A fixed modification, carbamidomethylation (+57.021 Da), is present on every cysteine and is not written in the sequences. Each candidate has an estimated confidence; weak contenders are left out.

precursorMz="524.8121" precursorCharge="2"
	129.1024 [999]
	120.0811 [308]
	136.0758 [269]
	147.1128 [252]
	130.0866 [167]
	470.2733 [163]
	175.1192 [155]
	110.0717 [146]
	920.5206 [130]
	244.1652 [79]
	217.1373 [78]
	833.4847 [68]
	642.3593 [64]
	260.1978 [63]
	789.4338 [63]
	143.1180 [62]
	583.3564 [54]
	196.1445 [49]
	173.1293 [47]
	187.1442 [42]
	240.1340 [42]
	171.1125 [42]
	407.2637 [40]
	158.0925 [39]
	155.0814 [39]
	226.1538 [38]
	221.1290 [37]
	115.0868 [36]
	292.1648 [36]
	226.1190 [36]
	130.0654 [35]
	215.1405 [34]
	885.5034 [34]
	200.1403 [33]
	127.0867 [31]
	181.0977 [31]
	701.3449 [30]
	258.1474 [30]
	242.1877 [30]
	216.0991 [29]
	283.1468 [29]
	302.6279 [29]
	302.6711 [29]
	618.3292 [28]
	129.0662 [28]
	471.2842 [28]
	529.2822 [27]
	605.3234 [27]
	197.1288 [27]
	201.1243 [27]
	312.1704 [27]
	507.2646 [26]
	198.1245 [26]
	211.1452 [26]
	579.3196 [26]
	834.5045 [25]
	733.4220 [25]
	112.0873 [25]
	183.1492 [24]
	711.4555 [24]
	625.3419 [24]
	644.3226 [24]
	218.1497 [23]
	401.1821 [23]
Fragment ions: 147.1128 is y1; 260.1978 is y2; 407.2637 is y3; 833.4847 is y8; 920.5206 is y9; 529.2822 is b6; 642.3593 is b7; 789.4338 is b8; 129.1024 is y1-H2O; 130.0866 is y1-NH3; 242.1877 is y2-H2O; 198.1245 is b2-H2O; 625.3419 is b7-NH3; 216.0991 is internal-SGA; 120.0811 is immonium F
Match: KSGAANIFIK
P(correct): 99%
Formula: C48H81N13O13 | Calculated monoisotopic mass: 1047.6077 Da | Precursor error: +1.9 ppm | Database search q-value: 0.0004 | Protein match: Polyadenylate-binding protein (LOC100828713, I1I2S0) | Position in protein: 126-135 | Species: Brachypodium distachyon | Observed mass: 1047.610 Da | Order not fixed by the main ion series: G3-N6

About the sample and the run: Organism: Brachypodium distachyon. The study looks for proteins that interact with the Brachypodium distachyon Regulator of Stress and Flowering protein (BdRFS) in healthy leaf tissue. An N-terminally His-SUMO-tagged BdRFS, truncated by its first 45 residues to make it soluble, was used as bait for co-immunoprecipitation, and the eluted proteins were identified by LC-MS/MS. Digest: trypsin. Instrument and fragmentation method: Q Exactive HF, HCD.